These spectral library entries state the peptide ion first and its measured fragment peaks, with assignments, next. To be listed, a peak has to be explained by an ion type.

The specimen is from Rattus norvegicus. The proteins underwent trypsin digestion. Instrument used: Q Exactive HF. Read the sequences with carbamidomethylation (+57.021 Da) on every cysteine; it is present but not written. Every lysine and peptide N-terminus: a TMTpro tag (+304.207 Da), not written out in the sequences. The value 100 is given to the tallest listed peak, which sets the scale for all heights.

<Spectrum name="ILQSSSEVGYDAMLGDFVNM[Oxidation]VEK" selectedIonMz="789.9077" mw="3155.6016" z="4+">
<m_z>120.081 136.076 199.071 217.082 262.084 279.098 286.140 305.215 318.111 320.125 336.120 350.135 390.304 407.157 418.299 435.188 451.320 531.383 562.353 580.363 659.442 679.432 728.464 746.475 762.468 815.496 826.466 833.505 876.511 902.528 920.537 940.509 1021.587 1031.571 1049.582 1187.650</m_z>
<int>39.2 31.8 10.9 7.8 12.1 6.5 8.0 13.6 6.4 9.5 14.6 8.7 6.6 8.1 42.7 8.1 57.9 52.5 14.6 100.0 84.9 57.8 25.2 29.0 7.6 31.2 18.4 15.0 11.6 7.8 6.2 12.9 7.4 19.3 83.6 8.3</int>
<ann>"imm(F)" "imm(Y)" "int(SE-H2O)" "int(SE)" "int(NM[Oxidation])" "int(YD)" "int(EVG)" "whole tag" "int(DAM)" "int(GDF)" "int(GYD)" "int(YDA)" "a1+" "int(GYDA)" "b1+" "int(VGYD)" "y1+" "b2+" "y2-H2O+" "y2+" "b3+" "y3+" "b4-H2O+" "b4+" "y4-CH4SO+" "b5-H2O+" "y4+" "b5+" "y5-CH4SO+" "b6-H2O+" "b6+" "y5+" "a7+" "b7-H2O+" "b7+" "b9-H2O+"</ann>
</Spectrum>
How sure: 99%